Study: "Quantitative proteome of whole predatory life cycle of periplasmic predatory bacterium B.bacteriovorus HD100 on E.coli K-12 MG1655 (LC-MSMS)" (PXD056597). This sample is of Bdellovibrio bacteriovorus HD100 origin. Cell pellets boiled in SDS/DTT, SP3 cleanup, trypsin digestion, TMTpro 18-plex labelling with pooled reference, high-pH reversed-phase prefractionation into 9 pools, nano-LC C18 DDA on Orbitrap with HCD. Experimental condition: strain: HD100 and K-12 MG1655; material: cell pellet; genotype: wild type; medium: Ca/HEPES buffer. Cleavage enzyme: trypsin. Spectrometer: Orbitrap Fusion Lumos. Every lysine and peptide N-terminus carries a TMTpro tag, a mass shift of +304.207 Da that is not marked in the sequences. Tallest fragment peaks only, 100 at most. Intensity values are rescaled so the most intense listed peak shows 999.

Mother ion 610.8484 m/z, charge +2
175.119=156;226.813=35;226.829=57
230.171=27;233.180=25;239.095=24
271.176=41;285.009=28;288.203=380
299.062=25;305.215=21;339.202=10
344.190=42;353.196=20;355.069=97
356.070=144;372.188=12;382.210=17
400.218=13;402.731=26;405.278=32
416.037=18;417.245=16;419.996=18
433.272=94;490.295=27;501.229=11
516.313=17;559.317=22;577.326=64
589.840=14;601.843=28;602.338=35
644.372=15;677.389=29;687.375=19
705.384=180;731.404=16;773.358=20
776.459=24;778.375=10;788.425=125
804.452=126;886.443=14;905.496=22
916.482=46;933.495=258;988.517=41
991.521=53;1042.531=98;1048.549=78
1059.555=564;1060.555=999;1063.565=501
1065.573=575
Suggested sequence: QGSQVEIR
Assignment confidence: high, 99%
Modified residues: only the fixed ones
Elemental formula: C45[13C]7H90N14[15N]2O17
Mass error: -1.9 ppm
Intensity explained: 33%
Cleavages seen: 7 of 7
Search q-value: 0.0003
Protein's organism: Bdellovibrio bacteriovorus
Measured neutral mass: 1219.682 Da
Residues whose order the peaks leave open: none
Peak identities:
288.20: y2
933.50: b6
705.38: b4
175.12: y1
804.45: b5
788.43: y7
433.27: b1
577.33: b3
271.18: y2-17
602.34: p-17^2+
405.28: a1
677.39: a4
601.84: p-18^2+
490.30: b2
776.46: a5
559.32: b3-18
905.50: a6
305.22: tag ion
687.38: b4-18
516.31: y4
731.40: y6
417.25: y3
644.37: y5
400.22: y3-17
372.19: internal GSQV